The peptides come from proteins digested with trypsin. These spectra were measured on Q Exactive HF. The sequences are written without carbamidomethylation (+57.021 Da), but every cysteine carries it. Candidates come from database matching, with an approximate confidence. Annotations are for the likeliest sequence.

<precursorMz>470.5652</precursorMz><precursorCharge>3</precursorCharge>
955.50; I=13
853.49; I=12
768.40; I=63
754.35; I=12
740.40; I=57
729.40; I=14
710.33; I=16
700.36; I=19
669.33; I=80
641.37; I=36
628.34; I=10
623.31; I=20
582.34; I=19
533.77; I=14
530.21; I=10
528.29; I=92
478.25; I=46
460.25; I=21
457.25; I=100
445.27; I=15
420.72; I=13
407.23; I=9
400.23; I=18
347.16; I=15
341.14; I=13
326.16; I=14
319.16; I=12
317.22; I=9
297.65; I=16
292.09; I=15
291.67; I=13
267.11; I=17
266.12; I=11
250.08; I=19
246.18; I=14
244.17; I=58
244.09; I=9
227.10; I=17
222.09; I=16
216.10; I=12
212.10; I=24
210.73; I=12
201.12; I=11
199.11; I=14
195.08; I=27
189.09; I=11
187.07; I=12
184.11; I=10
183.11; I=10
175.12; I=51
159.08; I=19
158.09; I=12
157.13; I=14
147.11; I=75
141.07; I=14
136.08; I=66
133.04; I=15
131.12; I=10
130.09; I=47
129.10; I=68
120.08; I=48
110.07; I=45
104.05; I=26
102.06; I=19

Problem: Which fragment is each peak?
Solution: y1 147.11; y2 246.18; y3 317.22; y4 445.27; y5 582.34; y5^2 291.67; y6 729.40; y8 955.50; y8^2 478.25; b2 212.10; y1-H2O 129.10; y1-NH3 130.09; y7-H2O^2 420.72; y9-H2O^2 533.77; b2-NH3 195.08; a2 184.11; int(PNE) 341.14; int(PEFHQA) 710.33; immonium E 102.06; immonium H 110.07; immonium F 120.08

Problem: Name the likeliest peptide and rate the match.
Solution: NPNEPEFHQAVK
Confidence in the match: 0.99
Other candidates: nothing close

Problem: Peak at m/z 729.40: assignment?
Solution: The annotation at m/z 729.40 is y6, which stands for the last 6 residues (FHQAVK), charge 1+.